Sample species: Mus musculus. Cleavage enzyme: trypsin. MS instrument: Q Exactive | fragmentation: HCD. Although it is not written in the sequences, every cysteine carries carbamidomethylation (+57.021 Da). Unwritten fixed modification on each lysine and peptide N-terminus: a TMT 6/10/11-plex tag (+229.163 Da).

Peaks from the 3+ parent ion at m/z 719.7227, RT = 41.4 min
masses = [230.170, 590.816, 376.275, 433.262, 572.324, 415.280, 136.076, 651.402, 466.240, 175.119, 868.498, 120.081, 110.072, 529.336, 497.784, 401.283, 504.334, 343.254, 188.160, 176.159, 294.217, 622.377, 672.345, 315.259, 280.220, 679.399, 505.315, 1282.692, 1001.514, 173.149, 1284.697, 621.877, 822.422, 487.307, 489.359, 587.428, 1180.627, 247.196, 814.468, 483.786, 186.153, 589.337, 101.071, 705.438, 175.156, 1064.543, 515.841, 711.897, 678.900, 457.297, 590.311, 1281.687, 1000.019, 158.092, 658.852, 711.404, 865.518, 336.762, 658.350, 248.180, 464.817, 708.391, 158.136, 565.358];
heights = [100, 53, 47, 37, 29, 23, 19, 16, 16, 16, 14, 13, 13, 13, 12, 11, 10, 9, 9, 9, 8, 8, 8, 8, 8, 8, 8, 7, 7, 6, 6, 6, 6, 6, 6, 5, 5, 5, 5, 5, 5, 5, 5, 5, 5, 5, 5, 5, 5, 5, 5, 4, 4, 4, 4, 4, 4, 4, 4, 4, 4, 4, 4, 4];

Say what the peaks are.
* 376.28 = y1 +K
* 504.33 = y2 +Q
* 651.40 = y3 +F
* 814.47 = y4 +Y
* 587.43 = b1 +K
* 294.22 = b1++
* 865.52 = b3 +YD
* 433.26 = b3++
* 497.78 = b4++ +E
* 1180.63 = b6 +AD
* 590.82 = b6++
* 672.35 = b7++ +Y
* 487.31 = y2-NH3
* 101.07 = imm Q
* 120.08 = imm F
* 136.08 = imm Y
* 230.17 = tag ion

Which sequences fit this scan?
KYDEADYYFQK
Estimated probability: 0.99
Likely co-fragmented peptide: LNDYSIEK, 2+, precursor 720.41. Ions: b2 457.30, y2 505.32, b3 572.32, y4 705.44, b5 822.42, y5 868.50, b7 1064.54